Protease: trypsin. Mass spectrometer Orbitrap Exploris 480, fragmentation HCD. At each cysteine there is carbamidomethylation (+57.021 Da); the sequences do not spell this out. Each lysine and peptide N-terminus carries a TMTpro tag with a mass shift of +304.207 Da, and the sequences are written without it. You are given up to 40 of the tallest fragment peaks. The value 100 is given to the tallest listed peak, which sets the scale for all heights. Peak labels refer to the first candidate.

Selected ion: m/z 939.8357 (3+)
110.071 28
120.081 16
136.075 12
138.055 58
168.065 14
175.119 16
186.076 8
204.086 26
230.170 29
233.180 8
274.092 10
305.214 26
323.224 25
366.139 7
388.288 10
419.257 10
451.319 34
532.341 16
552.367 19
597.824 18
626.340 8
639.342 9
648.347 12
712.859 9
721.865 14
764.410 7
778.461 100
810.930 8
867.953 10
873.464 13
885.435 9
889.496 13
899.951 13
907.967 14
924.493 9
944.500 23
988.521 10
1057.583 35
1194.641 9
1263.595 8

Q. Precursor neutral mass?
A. Take the m/z, subtract 1.00728, multiply what remains by 3, and you get 2816.485 Da.

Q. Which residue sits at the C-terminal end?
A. K = lysine.

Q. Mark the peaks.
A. 451.319 y1, 552.367 y2, 778.461 y4, 419.257 b1, 532.341 b2, 873.464 b5, 944.500 b6, 1057.583 b7, 1194.641 b8, 597.824 b8++, 648.347 b9++, 721.865 b10++, 899.951 b13++, 889.496 y5-NH3, 639.342 b9-H2O++, 712.859 b10-H2O++, 110.071 imm H, 305.214 whole tag

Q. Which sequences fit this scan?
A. NLPEDAIHTM(ox)IENLQPETK
Assignment confidence: confident, 99%
Also possible: -

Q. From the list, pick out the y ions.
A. y1, y2 and y4.